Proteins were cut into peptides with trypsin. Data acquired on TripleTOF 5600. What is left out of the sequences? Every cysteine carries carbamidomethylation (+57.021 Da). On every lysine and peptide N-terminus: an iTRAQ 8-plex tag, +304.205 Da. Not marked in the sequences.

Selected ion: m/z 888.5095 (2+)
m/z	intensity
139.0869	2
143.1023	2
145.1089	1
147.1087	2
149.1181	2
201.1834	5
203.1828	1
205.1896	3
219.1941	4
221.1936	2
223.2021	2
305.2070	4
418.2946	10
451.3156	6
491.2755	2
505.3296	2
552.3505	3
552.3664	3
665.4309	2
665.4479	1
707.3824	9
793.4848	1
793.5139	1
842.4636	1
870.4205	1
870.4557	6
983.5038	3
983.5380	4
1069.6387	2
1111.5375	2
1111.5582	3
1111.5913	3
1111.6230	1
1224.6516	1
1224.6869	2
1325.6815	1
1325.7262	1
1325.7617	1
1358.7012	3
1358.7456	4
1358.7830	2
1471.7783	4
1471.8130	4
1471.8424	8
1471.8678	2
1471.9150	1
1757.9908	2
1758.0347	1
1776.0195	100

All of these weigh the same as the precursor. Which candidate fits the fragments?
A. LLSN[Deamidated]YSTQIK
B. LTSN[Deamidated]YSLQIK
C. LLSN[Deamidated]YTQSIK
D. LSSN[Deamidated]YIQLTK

D fits best.

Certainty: 95%
Assignments: 451.32 y1; 552.37 y2; 665.45 y3; 793.51 y4; 1069.64 y6; 1358.75 y9; 418.29 b1; 505.33 b2; 707.38 b4; 870.46 b5; 983.54 b6; 1111.59 b7; 1224.69 b8; 1325.73 b9